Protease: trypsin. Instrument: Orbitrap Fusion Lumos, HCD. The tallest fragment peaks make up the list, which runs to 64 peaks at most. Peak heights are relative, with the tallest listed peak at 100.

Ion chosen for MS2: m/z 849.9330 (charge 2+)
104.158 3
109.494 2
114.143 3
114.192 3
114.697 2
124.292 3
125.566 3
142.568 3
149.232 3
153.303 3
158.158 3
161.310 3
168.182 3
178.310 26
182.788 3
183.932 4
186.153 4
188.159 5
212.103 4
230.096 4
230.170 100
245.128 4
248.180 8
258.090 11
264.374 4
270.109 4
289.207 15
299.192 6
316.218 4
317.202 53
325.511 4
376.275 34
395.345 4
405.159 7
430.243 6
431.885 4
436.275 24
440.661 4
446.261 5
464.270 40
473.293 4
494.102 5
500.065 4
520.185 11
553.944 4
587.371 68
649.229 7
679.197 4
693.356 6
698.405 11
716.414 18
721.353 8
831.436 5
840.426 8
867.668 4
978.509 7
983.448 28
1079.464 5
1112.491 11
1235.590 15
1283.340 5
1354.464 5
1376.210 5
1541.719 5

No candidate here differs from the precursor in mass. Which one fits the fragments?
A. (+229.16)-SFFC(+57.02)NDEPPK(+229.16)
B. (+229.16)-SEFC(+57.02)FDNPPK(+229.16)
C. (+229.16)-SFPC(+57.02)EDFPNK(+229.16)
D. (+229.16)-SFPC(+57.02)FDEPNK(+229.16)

D, namely (+229.16)-SFPC(+57.02)FDEPNK(+229.16). Ion types: b and y; matched: 4 for A, 2 for B, 8 for C and 11 for D.

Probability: 99%
Ions assigned: [(212.103, "int(PN)"), (230.096, "int(PC(+57.02)-CO)"), (230.170, "whole tag"), (245.128, "int(FP)"), (258.090, "int(PC(+57.02))"), (289.207, "a1+"), (317.202, "b1+"), (376.275, "y1+"), (405.159, "int(FPC(+57.02))"), (436.275, "a2+"), (446.261, "b2-H2O+"), (464.270, "b2+"), (473.293, "y2-NH3+"), (520.185, "int(PC(+57.02)FD)"), (587.371, "y3+"), (649.229, "int(PC(+57.02)FDE)"), (693.356, "a4+"), (698.405, "y4-H2O+"), (716.414, "y4+"), (721.353, "b4+"), (831.436, "y5+"), (978.509, "y6+"), (983.448, "b6+"), (1112.491, "b7+"), (1235.590, "y8+")]